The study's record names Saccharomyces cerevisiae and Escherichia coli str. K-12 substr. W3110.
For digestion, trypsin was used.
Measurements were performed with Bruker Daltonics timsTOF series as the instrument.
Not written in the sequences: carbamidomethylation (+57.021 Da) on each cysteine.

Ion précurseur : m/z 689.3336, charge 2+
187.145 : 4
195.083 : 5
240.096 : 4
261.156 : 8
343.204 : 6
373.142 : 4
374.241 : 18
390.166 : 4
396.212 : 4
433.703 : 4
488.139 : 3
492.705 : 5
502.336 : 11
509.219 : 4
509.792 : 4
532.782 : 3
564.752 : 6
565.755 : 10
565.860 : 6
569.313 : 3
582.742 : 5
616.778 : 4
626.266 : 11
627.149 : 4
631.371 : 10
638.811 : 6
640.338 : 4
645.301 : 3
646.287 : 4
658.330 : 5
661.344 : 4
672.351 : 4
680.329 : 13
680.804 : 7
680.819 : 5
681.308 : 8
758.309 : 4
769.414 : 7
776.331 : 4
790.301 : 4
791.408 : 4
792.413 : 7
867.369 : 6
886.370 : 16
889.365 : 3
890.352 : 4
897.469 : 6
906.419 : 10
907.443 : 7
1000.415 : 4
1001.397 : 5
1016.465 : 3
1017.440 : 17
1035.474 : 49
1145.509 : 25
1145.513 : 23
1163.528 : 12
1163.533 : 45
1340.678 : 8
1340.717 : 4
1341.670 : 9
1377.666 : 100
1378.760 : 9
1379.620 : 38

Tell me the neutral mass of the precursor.
1376.653 Da. Working: subtract the proton mass 1.00728 from the m/z, then multiply by 2.

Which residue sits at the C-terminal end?
Lysine [K].

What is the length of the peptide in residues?
Its length is 11 residues.

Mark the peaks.
1377.666 precursor; 1035.474 y8; 1163.533 y9; 1145.513 y9-H2O; 374.241 y3; 680.329 precursor-H2O²⁺; 502.336 y4; 906.419 y7; 631.371 y5; 261.156 y2; 343.204 b3; 638.811 y10²⁺; 680.819 precursor-NH3²⁺; 791.408 y6; 187.145 a2; 396.212 y6²⁺

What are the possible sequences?
TLQEDCEKLNK, 99%